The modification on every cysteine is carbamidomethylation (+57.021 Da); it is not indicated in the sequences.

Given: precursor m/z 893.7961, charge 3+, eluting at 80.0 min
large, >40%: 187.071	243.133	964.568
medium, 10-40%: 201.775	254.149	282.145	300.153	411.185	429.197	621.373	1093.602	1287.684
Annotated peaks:
- 621.373: y5
- 964.568: y8 +PVF
- 1093.602: y9 +E
- 187.071: b2 +EG
- 300.153: b3 +L
- 429.197: b4 +E
- 282.145: b3-H2O
- 411.185: b4-H2O
- 243.133: internal LE
Rank 1: EGLEVAELM[+15.9949]REQGKEPVFYLIGR
Chance of being right: 90%
Other possibilities: nothing close
PTMs: oxidation on M9
Precursor error: -2.7 ppm
Bonds covered: 6 of 22

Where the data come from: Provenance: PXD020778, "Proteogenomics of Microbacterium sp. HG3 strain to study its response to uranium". The sample was obtained from Microbacterium sp. Conditions of this sample: strain: HG3. Enzyme used for proteolysis: trypsin. The instrument used was Q Exactive HF.